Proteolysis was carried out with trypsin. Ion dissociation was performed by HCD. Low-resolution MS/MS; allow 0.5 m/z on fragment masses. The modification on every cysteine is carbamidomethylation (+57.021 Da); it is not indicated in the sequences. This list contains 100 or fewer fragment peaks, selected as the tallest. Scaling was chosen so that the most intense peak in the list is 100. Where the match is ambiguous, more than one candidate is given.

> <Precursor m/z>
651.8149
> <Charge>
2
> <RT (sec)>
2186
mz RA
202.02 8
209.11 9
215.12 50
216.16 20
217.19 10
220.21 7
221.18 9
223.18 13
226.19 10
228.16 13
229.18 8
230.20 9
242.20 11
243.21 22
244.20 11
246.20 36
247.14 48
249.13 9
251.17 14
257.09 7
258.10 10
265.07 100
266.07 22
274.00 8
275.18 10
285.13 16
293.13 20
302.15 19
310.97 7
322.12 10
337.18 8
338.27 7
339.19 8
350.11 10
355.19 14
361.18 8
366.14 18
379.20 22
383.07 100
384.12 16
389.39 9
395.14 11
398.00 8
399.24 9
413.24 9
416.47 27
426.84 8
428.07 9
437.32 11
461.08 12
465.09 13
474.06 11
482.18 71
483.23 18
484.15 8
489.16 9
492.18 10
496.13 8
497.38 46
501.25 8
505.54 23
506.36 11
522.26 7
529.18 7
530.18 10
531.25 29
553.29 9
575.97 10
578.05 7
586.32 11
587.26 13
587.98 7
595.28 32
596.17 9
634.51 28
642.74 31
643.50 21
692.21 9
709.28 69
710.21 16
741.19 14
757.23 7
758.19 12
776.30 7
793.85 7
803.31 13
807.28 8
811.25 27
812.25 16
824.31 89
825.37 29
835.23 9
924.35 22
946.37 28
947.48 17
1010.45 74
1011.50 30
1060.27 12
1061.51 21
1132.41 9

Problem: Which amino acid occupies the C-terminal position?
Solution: Arginine, R.

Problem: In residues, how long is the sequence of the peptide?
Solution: Its length is 10 residues.

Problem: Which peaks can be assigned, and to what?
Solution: 246.20: y2, 265.07: a2, 293.13: b2, 355.19: y6++, 366.14: y3-NH3, 383.07: y3, 384.12: y3 M+1, 461.08: b3-H2O, 482.18: y4, 483.23: y4 M+1, 529.18: b8++, 587.26: y9++, 595.28: y5, 596.17: y5 M+1, 642.74: prec-H2O++, 709.28: y6, 710.21: y6 M+1, 803.31: b6-H2O, 807.28: y7-NH3, 824.31: y7, 825.37: y7 M+1, 1010.45: y8, 1011.50: y8 M+1

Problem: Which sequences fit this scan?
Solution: EYWDNLVHAR, probability 0.99

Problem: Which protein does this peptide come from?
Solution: Polyketide synthase PksL (pksL, Q05470), residues 2893 to 2902.

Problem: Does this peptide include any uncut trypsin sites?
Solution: None.

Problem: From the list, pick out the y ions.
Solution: y2, y3, y4, y5, y6, y7, y8 and y9.

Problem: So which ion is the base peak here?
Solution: Peak at m/z 383.07, assigned y3: the last 3 residues (HAR), charge 1+.